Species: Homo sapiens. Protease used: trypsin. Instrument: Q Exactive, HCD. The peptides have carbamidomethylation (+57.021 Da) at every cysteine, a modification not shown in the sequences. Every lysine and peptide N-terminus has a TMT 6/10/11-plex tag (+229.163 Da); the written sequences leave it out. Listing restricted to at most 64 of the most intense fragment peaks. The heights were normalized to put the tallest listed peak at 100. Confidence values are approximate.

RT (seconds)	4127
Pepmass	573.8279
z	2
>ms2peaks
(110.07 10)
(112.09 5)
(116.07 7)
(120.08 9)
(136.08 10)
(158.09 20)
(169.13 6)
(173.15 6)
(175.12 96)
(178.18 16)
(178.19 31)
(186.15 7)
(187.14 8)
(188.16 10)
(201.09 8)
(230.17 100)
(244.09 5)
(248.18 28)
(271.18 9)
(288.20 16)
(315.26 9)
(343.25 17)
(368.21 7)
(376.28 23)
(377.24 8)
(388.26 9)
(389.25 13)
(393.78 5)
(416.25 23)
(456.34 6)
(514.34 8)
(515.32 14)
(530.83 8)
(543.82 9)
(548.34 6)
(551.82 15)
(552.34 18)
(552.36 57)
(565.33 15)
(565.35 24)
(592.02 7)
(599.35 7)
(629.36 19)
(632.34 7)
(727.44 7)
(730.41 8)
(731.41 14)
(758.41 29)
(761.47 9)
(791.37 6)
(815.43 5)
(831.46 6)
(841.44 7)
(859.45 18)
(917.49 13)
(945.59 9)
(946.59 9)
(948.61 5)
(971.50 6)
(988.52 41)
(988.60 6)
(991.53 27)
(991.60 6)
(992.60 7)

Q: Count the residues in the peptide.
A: It contains 7 residues.

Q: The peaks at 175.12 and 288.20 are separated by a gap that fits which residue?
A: Subtraction gives 113.08, which matches the residue mass of leucine or isoleucine (L/I) (113.08).

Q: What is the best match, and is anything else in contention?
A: WVNETLR 99%

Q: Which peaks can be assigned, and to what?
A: 112.09 = imm(R-NH3), 158.09 = y1-NH3, 175.12 = y1, 230.17 = intact tag, 271.18 = y2-NH3, 288.20 = y2, 388.26 = a1, 389.25 = y3, 416.25 = b1, 515.32 = b2, 629.36 = b3, 632.34 = y5, 730.41 = a4, 731.41 = y6, 758.41 = b4, 831.46 = a5, 841.44 = b5-H2O, 859.45 = b5

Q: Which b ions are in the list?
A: b1, b2, b3, b4 and b5.

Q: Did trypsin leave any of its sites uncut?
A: None present.